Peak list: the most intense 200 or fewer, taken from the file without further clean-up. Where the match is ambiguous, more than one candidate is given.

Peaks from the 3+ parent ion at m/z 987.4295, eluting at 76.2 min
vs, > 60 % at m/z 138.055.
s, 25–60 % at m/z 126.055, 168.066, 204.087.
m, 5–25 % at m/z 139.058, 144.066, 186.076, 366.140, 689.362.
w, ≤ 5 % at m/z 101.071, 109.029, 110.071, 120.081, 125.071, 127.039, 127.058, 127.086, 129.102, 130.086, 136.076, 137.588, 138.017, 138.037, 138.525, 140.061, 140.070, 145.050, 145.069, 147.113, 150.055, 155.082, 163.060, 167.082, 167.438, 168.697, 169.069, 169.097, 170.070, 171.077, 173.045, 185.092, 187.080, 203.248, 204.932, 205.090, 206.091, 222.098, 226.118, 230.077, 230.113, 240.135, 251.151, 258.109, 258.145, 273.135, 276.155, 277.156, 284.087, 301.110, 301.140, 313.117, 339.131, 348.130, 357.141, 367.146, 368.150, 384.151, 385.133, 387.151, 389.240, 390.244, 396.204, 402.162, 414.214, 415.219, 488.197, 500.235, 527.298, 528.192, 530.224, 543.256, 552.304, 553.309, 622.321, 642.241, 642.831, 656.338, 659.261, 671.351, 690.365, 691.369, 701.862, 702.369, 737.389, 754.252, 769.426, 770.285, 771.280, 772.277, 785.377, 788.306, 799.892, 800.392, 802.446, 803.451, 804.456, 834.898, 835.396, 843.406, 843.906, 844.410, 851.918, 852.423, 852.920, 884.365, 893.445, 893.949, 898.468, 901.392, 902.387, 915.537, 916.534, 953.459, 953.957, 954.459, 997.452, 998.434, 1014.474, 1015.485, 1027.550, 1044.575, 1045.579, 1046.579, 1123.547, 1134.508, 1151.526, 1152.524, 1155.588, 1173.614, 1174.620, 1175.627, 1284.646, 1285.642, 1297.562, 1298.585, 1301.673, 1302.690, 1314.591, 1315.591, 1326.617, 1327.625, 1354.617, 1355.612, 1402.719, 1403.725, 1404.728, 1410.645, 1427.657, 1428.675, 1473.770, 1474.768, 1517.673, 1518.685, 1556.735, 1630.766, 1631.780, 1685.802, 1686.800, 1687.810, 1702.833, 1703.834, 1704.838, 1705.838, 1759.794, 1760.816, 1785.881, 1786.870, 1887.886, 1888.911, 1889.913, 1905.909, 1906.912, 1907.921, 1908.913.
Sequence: DN(HexNAc3Hex4)ATQEEILHYLEK
Match confidence: 0.90
Next best: none
Modified residues: an N-glycan of composition HexNAc3Hex4 on N2 | Chemical formula: C122H194N22O62 | Bonds covered: 10 of 13 | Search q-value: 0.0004 | Source protein: Prosaposin (Psap, Q61207) | Location: 79-92 | Protein's organism: Mus musculus | Observed mass: 2959.267 Da
Ions assigned: 138.055 (oxonium HexNAc fragment), 204.087 (oxonium HexNAc), 168.066 (oxonium HexNAc-2H2O), 186.076 (oxonium HexNAc-H2O), 366.140 (oxonium HexHexNAc), 139.058 (oxonium HexNAc fragment M+1), 144.066 (oxonium HexNAc fragment), 689.362 (y5), 205.090 (oxonium HexNAc M+1), 169.069 (oxonium HexNAc-2H2O M+1), 802.446 (y6), 1905.909 (Y1), 1906.912 (Y1 M+1), 552.304 (y4), 690.365 (y5 M+1), 1702.833 (Y0), 1703.834 (Y0 M+1), 1907.921 (Y1 M+2), 187.080 (oxonium HexNAc-H2O M+1), 367.146 (oxonium HexHexNAc M+1), 389.240 (y3), 1173.614 (y9), 803.451 (y6 M+1), 110.071 (H immonium), 915.537 (y7), 230.077 (b2), 414.214 (int LHY), 276.155 (y2), 1044.575 (y8), 147.113 (y1), 543.256 (int HYLE), 1174.620 (y9 M+1), 258.145 (y2-H2O), 1704.838 (Y0 M+2), 129.102 (y1-H2O), 1045.579 (y8 M+1), 553.309 (y4 M+1), 916.534 (y7 M+1), 206.091 (oxonium HexNAc M+2), 527.298 (int ILHY), 1908.913 (Y1 M+3), 251.151 (int LH), 387.151 (int QEE), 230.113 (int TQ), 145.069 (oxonium HexNAc fragment M+1), 691.369 (y5 M+2), 804.456 (y6 M+2), 258.109 (int QE), 277.156 (int YL), 1175.627 (y9 M+2), 390.244 (y3 M+1), 140.061 (oxonium HexNAc fragment M+2), 368.150 (oxonium HexHexNAc M+2), 1705.838 (Y0 M+3), 415.219 (int LHY M+1), 101.071 (Q immonium), 1046.579 (y8 M+2), 488.197 (int TQEE), 500.235 (int QEEI)

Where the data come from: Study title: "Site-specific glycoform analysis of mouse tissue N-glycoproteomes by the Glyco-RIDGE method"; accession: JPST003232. Organism of origin: Mus musculus. Sample conditions: material: spleen. enzyme=trypsin. The data come from LTQ Orbitrap Velos.